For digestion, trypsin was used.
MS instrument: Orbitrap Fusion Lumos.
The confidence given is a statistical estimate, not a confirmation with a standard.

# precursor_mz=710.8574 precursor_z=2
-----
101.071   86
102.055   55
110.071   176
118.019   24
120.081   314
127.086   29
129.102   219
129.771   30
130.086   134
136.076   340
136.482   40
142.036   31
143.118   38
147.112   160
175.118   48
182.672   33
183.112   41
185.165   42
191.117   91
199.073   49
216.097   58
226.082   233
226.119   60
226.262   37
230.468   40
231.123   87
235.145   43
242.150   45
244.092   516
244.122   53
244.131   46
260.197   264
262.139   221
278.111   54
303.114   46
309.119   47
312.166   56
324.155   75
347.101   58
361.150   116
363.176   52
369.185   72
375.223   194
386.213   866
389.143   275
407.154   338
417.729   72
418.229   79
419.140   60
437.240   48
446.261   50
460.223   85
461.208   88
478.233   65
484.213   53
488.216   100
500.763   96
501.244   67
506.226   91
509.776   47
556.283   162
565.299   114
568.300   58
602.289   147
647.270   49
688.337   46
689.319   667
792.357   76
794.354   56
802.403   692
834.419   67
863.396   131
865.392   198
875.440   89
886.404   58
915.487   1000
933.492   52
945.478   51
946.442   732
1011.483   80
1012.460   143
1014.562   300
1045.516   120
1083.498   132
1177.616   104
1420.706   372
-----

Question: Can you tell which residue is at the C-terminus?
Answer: Arginine (R).

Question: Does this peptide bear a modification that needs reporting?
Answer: None to report.

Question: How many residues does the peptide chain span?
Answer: 13 residues.

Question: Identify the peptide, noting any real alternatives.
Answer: ENYVLLSTDGPGR (99%)

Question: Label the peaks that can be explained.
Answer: 175.118 = y1 | 386.213 = y4 | 501.244 = y5 | 602.289 = y6 | 689.319 = y7 | 802.403 = y8 | 915.487 = y9 | 1014.562 = y10 | 1177.616 = y11 | 244.092 = b2 | 407.154 = b3 | 506.226 = b4 | 312.166 = y3-NH3 | 369.185 = y4-NH3 | 484.213 = y5-NH3 | 226.082 = b2-H2O | 389.143 = b3-H2O | 488.216 = b4-H2O | 102.055 = a1 | 216.097 = a2 | 1420.706 = precursor | 278.111 = int(NY) | 136.076 = immonium Y